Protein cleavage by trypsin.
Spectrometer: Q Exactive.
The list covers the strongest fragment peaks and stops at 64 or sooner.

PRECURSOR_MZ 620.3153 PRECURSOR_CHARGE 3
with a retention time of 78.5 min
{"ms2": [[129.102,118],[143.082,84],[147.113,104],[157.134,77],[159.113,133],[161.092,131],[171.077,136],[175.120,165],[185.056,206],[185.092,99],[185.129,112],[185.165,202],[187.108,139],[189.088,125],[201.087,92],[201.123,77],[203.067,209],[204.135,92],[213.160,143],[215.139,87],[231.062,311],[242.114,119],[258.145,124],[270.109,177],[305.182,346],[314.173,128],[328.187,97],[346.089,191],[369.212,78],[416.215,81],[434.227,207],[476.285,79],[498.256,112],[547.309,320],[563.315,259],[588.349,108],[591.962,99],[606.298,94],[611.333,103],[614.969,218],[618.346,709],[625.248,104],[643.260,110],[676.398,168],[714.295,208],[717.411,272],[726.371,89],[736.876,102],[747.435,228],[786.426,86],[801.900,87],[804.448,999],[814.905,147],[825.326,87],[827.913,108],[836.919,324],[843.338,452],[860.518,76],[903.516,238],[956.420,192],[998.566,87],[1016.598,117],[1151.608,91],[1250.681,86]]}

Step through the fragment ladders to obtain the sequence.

The precursor ion (m/z 620.3153, charge 3+) has a neutral mass of 1857.924 Da.

The y series is read from the C-terminus and starts from water plus a proton (19.018):
y1 147.113: +128.095 = K
y2 204.135: +57.022 = G
y3 305.182: +101.047 = T
y4 434.227: +129.045 = E
y5 547.309: +113.082 = L/I
y6 618.346: +71.037 = A
y7 717.411: +99.065 = V
y8 804.448: +87.037 = S
y9 903.516: +99.068 = V
y10 1016.598: +113.082 = L/I
Whole peptide (MH+) minus the last y ion: 842.33 = a stretch of undetermined residues

b ions: N-terminus first, starting mass one proton (1.007):
b2 231.062: +230.055 = perhaps D + D
b3 346.089: +115.027 = D
b 643.260: +297.171 = a stretch of undetermined residues
b 714.295: +71.035 = A
b 843.338: +129.043 = E
b 956.420: +113.082 = L/I

Putting the steps together: <230.055>D<297.171>AELVSVALETGK. This is not a full sequence. L is written for L/I.

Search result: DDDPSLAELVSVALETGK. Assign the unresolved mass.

Gap 230.055 -> DD (230.054)
Gap 297.171 -> PSL (297.169)
Total: 1857.921 Da calculated, 1857.924 Da from the precursor.

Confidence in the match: secure
Ion assignments: 129.102 y1-H2O, 147.113 y1, 157.134 int(LA-CO), 185.092 int(PS), 185.129 int(LA), 187.108 y2-NH3, 201.087 int(AE), 201.123 int(SL), 203.067 a2, 204.135 y2, 231.062 b2, 258.145 int(SVA), 305.182 y3, 314.173 int(LAE), 346.089 b3, 369.212 int(PSLA), 416.215 y4-H2O, 434.227 y4, 498.256 int(PSLAE), 547.309 y5, 611.333 int(PSLAEL), 618.346 y6, 625.248 b6-H2O, 643.260 b6, 714.295 b7, 717.411 y7, 804.448 y8, 825.326 b8-H2O, 843.338 b8, 903.516 y9, 956.420 b9, 1016.598 y10
Probably mixed in: VLDVTLLNELALSSLTR, 3+, precursor 619.70. Ions: 175.120 y1, 213.160 b2, 328.187 b3, 476.285 y4, 563.315 y5, 676.398 y6, 747.435 y7, 860.518 y8